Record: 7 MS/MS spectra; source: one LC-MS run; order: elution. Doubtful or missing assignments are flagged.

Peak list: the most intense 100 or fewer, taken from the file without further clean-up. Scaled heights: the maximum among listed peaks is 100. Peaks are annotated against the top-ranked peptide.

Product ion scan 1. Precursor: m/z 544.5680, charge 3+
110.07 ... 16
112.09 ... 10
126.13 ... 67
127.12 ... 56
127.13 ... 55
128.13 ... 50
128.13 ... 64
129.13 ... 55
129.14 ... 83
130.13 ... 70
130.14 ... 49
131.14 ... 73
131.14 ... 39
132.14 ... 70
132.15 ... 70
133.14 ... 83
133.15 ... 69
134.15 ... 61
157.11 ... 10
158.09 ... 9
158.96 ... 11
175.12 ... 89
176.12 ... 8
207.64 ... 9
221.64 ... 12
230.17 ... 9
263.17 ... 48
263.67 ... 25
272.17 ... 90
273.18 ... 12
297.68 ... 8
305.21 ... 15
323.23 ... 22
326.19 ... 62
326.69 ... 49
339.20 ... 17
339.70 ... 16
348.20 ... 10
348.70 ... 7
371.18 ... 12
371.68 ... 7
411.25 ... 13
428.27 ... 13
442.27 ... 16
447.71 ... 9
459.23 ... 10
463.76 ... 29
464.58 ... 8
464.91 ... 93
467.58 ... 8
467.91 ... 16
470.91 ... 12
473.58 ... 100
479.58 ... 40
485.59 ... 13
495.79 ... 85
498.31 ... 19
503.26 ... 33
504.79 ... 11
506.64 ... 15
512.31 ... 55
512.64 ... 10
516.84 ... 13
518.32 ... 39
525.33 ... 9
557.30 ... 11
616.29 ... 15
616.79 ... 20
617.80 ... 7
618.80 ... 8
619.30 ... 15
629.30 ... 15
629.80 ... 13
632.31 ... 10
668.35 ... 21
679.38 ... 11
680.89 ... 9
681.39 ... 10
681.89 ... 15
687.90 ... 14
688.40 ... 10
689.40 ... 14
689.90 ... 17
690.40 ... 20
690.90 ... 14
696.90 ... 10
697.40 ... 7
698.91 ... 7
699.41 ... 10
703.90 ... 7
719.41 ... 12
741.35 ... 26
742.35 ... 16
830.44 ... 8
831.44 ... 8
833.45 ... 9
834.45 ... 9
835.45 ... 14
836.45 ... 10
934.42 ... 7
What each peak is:
175.12,y(1)
428.27,y(3)
525.33,y(4)
263.17,y(4)^2+
442.27,b(1)
221.64,b(1)^2+
557.30,b(2)
157.11,y(1)-H2O
158.09,y(1)-NH3
411.25,y(3)-NH3
297.68,y(5)-H3PO4^2+
348.20,y(6)-H3PO4^2+
741.35,b(4)-H3PO4
371.18,b(4)-H3PO4^2+
110.07,H immonium
112.09,R-NH3 immonium
305.21,whole tag
126.13,tag reporter
127.12,tag reporter
127.13,tag reporter
128.13,tag reporter
128.13,tag reporter
129.13,tag reporter
129.14,tag reporter
130.13,tag reporter
130.14,tag reporter
131.14,tag reporter
131.14,tag reporter
132.14,tag reporter
132.15,tag reporter
133.14,tag reporter
133.15,tag reporter
134.15,tag reporter
176.12,y(1) iso1
263.67,y(4)^2+ iso1
348.70,y(6)-H3PO4^2+ iso1
371.68,b(4)-H3PO4^2+ iso1
742.35,b(4)-H3PO4 iso1
Proposed sequence: [+304.2071]-HDS[+79.9663]DTS[+79.9663]PPRR (confidence 95%)

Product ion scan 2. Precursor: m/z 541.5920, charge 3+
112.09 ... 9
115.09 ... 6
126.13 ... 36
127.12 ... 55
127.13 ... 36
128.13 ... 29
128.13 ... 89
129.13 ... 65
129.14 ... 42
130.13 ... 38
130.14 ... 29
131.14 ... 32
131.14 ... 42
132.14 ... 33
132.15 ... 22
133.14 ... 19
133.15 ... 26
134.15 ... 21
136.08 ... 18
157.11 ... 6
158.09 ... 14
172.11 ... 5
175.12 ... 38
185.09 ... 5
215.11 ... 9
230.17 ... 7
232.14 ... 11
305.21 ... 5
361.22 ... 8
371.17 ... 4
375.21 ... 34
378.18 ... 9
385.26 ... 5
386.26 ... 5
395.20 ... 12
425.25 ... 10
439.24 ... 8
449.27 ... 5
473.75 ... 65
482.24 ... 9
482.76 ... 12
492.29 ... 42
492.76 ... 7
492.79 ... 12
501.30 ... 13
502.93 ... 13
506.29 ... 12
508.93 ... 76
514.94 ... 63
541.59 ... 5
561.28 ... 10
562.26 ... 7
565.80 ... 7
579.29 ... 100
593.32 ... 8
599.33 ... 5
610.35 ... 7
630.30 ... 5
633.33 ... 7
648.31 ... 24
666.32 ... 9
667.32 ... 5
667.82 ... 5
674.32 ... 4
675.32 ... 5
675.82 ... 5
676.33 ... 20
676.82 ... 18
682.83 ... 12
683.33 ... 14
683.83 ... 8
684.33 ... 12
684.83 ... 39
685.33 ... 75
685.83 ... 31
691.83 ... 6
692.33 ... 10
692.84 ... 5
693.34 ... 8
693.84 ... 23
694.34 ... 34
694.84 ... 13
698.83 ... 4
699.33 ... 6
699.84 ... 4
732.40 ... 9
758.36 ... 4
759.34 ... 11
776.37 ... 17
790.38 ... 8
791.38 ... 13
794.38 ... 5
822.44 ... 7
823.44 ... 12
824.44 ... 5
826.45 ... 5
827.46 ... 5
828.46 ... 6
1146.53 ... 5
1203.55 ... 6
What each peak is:
175.12,y(1)
232.14,y(2)
395.20,y(3)
482.24,y(4)
579.29,y(5)
449.27,b(2)
506.29,b(3)
593.32,b(4)
375.21,b(5)^2+
439.24,b(6)^2+
157.11,y(1)-H2O
158.09,y(1)-NH3
215.11,y(2)-NH3
378.18,y(3)-NH3
561.28,y(5)-H2O
562.26,y(5)-NH3
648.31,y(6)-H3PO4
776.37,y(7)-H3PO4
732.40,b(5)-NH3
473.75,b(7)-H3PO4^2+
565.80,b(9)-H3PO4^2+
508.93,parent-H3PO4^3+
541.59,parent^3+
185.09,int(PS)
112.09,R-NH3 immonium
136.08,Y immonium
305.21,whole tag
126.13,tag reporter
127.12,tag reporter
127.13,tag reporter
128.13,tag reporter
128.13,tag reporter
129.13,tag reporter
129.14,tag reporter
130.13,tag reporter
130.14,tag reporter
131.14,tag reporter
131.14,tag reporter
132.14,tag reporter
132.15,tag reporter
133.14,tag reporter
133.15,tag reporter
134.15,tag reporter
Proposed sequence: [+304.2071]-GSGSRQS[+79.9663]PSYGR (confidence 99%)

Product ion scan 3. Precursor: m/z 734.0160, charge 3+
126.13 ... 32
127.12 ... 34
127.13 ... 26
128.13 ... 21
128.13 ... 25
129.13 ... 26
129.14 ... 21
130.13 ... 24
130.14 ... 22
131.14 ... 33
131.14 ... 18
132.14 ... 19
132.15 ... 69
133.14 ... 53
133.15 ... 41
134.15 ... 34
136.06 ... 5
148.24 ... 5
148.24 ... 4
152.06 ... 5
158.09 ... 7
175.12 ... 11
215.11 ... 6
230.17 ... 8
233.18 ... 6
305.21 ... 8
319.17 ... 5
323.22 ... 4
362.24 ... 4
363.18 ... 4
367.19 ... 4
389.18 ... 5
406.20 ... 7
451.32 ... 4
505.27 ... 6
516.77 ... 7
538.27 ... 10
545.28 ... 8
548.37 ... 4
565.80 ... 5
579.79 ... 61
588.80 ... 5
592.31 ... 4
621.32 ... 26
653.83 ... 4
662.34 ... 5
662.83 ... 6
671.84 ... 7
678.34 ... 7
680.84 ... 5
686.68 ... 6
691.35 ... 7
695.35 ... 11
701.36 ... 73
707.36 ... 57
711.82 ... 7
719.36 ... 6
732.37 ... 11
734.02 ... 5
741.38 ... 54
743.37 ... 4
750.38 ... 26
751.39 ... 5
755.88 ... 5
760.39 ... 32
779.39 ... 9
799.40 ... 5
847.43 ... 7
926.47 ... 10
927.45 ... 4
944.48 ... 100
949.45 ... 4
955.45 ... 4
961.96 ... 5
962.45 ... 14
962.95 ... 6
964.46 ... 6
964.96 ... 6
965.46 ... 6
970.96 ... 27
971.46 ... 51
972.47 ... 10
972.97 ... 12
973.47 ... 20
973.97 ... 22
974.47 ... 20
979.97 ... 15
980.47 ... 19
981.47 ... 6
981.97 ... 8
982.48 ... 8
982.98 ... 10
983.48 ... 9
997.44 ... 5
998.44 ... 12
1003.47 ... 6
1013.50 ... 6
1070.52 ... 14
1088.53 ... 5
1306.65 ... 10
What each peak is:
175.12,y(1)
319.17,y(3)
406.20,y(4)
505.27,y(5)
592.31,y(6)
760.39,y(8)
847.43,y(9)
944.48,y(10)
362.24,b(1)
621.32,b(4)
678.34,b(5)
779.39,b(6)
516.77,b(8)^2+
545.28,b(9)^2+
158.09,y(1)-NH3
215.11,y(2)-NH3
389.18,y(4)-NH3
743.37,y(8)-NH3
926.47,y(10)-H2O
927.45,y(10)-NH3
1013.50,y(11)-H3PO4
1070.52,y(12)-H3PO4
662.34,y(14)-H3PO4^2+
741.38,y(16)-H3PO4^2+
579.79,b(10)-H3PO4^2+
671.84,b(12)-H3PO4^2+
711.82,b(12)-H2O^2+
755.88,b(14)-H3PO4^2+
799.40,b(15)-H3PO4^2+
751.39,a(6)
701.36,parent-H3PO4^3+
734.02,parent^3+
305.21,whole tag
126.13,tag reporter
127.12,tag reporter
127.13,tag reporter
128.13,tag reporter
128.13,tag reporter
129.13,tag reporter
129.14,tag reporter
130.13,tag reporter
130.14,tag reporter
131.14,tag reporter
131.14,tag reporter
132.14,tag reporter
132.15,tag reporter
133.14,tag reporter
133.15,tag reporter
134.15,tag reporter
Proposed sequence: [+304.2071]-GGSDGTPRGS[+79.9663]PSPASVSSGR (confidence 99%)

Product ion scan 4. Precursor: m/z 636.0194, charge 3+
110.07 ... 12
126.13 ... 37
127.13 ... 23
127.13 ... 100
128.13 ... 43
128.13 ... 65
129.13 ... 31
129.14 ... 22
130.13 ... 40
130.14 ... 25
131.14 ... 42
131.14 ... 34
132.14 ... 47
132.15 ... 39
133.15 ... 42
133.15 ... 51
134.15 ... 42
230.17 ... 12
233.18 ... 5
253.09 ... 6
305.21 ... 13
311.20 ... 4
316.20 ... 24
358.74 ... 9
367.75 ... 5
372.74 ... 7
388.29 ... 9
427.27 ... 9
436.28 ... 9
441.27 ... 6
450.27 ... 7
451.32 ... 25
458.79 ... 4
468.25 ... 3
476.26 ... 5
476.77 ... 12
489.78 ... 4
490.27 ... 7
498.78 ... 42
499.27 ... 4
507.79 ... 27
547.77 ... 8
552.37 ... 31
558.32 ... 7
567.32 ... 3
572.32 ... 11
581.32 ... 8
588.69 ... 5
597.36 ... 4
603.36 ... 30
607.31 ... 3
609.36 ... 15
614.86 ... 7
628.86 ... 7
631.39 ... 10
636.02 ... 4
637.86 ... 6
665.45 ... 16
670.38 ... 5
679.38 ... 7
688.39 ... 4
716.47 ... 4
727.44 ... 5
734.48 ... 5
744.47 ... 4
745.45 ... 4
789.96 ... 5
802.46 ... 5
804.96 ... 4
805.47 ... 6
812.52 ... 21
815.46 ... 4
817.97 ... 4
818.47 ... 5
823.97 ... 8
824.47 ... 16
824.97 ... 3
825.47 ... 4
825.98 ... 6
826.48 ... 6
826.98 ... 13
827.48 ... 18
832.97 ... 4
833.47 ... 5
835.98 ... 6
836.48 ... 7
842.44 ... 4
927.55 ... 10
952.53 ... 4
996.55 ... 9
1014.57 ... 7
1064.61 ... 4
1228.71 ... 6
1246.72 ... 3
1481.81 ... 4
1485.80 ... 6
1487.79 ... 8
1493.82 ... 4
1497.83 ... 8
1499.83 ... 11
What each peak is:
451.32,y(1)
552.37,y(2)
665.45,y(3)
812.52,y(4)
927.55,y(5)
1064.61,y(6)
547.77,b(6)^2+
1246.72,y(8)-H3PO4
631.39,b(3)-H3PO4
316.20,b(3)-H3PO4^2+
744.47,b(4)-H3PO4
372.74,b(4)-H3PO4^2+
441.27,b(5)-H3PO4^2+
996.55,b(6)-H3PO4
498.78,b(6)-H3PO4^2+
572.32,b(7)-H3PO4^2+
628.86,b(8)-H3PO4^2+
679.38,b(9)-H3PO4^2+
603.36,parent-H3PO4^3+
636.02,parent^3+
110.07,H immonium
305.21,whole tag
126.13,tag reporter
127.13,tag reporter
127.13,tag reporter
128.13,tag reporter
128.13,tag reporter
129.13,tag reporter
129.14,tag reporter
130.13,tag reporter
130.14,tag reporter
131.14,tag reporter
131.14,tag reporter
132.14,tag reporter
132.15,tag reporter
133.15,tag reporter
133.15,tag reporter
134.15,tag reporter
Proposed sequence: [+304.2071]-RTS[+79.9663]IHDFLTK[+304.2071] (confidence 75%); else [+304.2071]-RT[+79.9663]SIHDFLTK[+304.2071] (confidence 25%)
Positional isomers that this scan does not fully resolve.

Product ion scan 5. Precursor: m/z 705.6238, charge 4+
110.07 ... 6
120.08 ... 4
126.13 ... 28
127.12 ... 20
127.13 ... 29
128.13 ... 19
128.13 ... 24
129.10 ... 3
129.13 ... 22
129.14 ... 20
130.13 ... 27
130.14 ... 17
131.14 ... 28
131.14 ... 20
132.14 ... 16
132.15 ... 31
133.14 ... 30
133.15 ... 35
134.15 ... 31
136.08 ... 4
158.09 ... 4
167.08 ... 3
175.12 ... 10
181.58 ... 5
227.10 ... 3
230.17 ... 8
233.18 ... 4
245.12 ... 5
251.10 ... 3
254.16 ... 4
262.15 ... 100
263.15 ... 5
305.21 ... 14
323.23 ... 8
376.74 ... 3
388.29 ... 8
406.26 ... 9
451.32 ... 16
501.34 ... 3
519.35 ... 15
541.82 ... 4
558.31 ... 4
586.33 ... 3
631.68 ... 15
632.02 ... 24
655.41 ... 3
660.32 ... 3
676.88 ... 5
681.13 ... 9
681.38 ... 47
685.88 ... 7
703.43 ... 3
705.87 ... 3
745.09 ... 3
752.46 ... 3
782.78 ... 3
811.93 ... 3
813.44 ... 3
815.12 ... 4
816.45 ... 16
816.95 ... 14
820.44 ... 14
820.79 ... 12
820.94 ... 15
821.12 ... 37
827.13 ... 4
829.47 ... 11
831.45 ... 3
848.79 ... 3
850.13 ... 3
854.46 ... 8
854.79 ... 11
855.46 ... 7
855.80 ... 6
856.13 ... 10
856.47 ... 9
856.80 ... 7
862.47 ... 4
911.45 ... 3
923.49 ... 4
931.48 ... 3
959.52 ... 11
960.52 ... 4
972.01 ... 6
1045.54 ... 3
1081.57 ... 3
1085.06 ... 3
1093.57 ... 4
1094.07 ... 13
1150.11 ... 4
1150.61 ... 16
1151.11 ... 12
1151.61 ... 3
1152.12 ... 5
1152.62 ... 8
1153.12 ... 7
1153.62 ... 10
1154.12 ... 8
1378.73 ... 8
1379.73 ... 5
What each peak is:
175.12,y(1)
262.15,y(2)
862.47,y(8)
959.52,y(9)
558.31,y(10)^2+
820.44,y(15)^2+
631.68,y(17)^3+
406.26,b(1)
519.35,b(2)
703.43,b(4)
158.09,y(1)-NH3
245.12,y(2)-NH3
811.93,y(15)-NH3^2+
501.34,b(2)-H2O
829.47,b(6)-H3PO4
541.82,b(8)-H3PO4^2+
681.13,parent-H3PO4^4+
305.21,whole tag
126.13,tag reporter
127.12,tag reporter
127.13,tag reporter
128.13,tag reporter
128.13,tag reporter
129.13,tag reporter
129.14,tag reporter
130.13,tag reporter
130.14,tag reporter
131.14,tag reporter
131.14,tag reporter
132.14,tag reporter
132.15,tag reporter
133.14,tag reporter
133.15,tag reporter
134.15,tag reporter
263.15,y(2) iso1
632.02,y(17)^3+ iso1
820.94,y(15)^2+ iso1
960.52,y(9) iso1
Proposed sequence: [+304.2071]-TLPSGS[+79.9663]PRPGQLERPTSLALDSR (confidence 95%)

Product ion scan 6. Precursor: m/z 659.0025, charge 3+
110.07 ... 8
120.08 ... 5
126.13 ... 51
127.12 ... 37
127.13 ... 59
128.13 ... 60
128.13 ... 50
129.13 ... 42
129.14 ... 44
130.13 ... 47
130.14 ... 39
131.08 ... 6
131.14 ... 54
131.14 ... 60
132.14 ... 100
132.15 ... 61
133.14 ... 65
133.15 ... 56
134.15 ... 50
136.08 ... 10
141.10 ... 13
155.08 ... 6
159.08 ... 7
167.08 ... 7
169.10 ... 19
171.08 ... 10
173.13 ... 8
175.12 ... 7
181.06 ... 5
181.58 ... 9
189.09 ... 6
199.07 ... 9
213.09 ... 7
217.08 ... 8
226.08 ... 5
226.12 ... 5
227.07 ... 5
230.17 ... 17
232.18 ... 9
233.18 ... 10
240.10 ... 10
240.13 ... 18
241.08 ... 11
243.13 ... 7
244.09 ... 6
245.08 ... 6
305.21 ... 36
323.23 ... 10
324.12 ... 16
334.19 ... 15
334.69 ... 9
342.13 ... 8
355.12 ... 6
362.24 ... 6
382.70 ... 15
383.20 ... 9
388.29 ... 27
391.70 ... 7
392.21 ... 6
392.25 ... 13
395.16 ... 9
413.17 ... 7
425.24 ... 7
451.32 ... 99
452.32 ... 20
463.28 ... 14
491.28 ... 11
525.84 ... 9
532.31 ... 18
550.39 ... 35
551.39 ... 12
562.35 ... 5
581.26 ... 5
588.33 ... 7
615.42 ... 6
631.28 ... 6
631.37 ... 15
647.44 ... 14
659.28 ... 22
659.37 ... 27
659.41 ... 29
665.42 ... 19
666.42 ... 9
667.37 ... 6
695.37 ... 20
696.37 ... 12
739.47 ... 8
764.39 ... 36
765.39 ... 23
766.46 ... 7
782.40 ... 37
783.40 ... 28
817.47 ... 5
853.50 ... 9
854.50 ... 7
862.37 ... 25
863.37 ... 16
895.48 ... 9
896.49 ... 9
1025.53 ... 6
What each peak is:
451.32,y(1)
550.39,y(2)
665.42,y(3)
766.46,y(4)
853.50,y(5)
392.25,b(1)
463.28,b(2)
532.31,b(3)-H3PO4
695.37,b(4)-H3PO4
782.40,b(5)-H3PO4
862.37,b(5)-H2O
895.48,b(6)-H3PO4
136.08,Y immonium
305.21,whole tag
126.13,tag reporter
127.12,tag reporter
127.13,tag reporter
128.13,tag reporter
128.13,tag reporter
129.13,tag reporter
129.14,tag reporter
130.13,tag reporter
130.14,tag reporter
131.14,tag reporter
131.14,tag reporter
132.14,tag reporter
132.15,tag reporter
133.14,tag reporter
133.15,tag reporter
134.15,tag reporter
452.32,y(1) iso1
551.39,y(2) iso1
666.42,y(3) iso1
696.37,b(4)-H3PO4 iso1
783.40,b(5)-H3PO4 iso1
854.50,y(5) iso1
863.37,b(5)-H2O iso1
896.49,b(6)-H3PO4 iso1
Proposed sequence: [+304.2071]-SAS[+79.9663]YSLESTDVK[+304.2071] (confidence 98%)

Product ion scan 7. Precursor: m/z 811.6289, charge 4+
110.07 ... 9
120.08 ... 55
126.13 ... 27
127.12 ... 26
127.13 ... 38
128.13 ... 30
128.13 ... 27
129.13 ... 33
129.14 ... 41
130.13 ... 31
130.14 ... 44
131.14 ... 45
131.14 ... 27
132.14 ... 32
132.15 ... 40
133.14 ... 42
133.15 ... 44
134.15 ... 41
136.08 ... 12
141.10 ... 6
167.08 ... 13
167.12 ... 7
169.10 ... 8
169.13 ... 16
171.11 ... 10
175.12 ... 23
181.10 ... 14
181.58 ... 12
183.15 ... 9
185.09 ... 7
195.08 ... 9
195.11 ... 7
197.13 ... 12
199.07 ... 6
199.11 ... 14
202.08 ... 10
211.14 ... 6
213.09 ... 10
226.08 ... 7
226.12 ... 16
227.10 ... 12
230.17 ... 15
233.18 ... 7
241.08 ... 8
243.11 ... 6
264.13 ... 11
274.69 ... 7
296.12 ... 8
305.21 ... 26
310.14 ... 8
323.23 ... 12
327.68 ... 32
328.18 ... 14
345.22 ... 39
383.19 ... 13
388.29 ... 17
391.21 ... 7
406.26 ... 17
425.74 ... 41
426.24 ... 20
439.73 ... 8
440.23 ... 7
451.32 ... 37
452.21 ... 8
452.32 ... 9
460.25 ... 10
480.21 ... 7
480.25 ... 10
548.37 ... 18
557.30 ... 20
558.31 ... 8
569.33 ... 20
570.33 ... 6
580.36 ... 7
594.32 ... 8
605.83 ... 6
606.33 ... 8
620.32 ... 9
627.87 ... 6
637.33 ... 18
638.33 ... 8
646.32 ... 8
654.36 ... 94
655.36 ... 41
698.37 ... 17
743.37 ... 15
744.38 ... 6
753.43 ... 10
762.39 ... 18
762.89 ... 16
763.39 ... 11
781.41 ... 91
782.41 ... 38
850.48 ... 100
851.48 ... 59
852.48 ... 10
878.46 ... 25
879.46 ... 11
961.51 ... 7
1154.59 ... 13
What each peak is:
175.12,y(1)
345.22,y(3)
460.25,y(4)
557.30,y(5)
654.36,y(6)
327.68,y(6)^2+
753.43,y(7)
850.48,y(8)
406.26,b(1)
569.33,b(2)
698.37,b(3)
637.33,y(6)-NH3
961.51,y(9)-NH3
781.41,b(4)-H3PO4
878.46,b(5)-H3PO4
167.12,int(PP-CO)
169.13,int(PV-CO)
171.11,int(GL)
181.10,int(PT-H2O)
185.09,int(DP-CO)
195.11,int(PP)
197.13,int(PV)
199.11,int(PT)
202.08,int(SN)
213.09,int(DP)
226.12,int(QP)
243.11,int(NQ)
310.14,int(PPD)
383.19,int(PGLD)
480.25,int(PGLDP)
120.08,F immonium
136.08,Y immonium
305.21,whole tag
126.13,tag reporter
127.12,tag reporter
127.13,tag reporter
128.13,tag reporter
128.13,tag reporter
129.13,tag reporter
129.14,tag reporter
130.13,tag reporter
130.14,tag reporter
131.14,tag reporter
131.14,tag reporter
132.14,tag reporter
132.15,tag reporter
133.14,tag reporter
133.15,tag reporter
134.15,tag reporter
328.18,y(6)^2+ iso1
558.31,y(5) iso1
570.33,b(2) iso1
638.33,y(6)-NH3 iso1
655.36,y(6) iso1
782.41,b(4)-H3PO4 iso1
851.48,y(8) iso1
852.48,y(8) iso2
879.46,b(5)-H3PO4 iso1
Proposed sequence: [+304.2071]-TYET[+79.9663]PPPS[+79.9663]PGLDPTFSNQPVPPDAVR (confidence 85%)

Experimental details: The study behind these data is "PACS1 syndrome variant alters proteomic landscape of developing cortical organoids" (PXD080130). Origin (species): Homo sapiens. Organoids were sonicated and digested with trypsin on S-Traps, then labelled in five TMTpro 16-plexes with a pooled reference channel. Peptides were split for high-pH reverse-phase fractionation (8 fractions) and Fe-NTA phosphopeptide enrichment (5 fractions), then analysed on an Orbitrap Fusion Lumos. Experimental condition: material: cortical organoids. The proteins had been digested by trypsin. The spectra come from Orbitrap Fusion Lumos, and fragmentation was by HCD.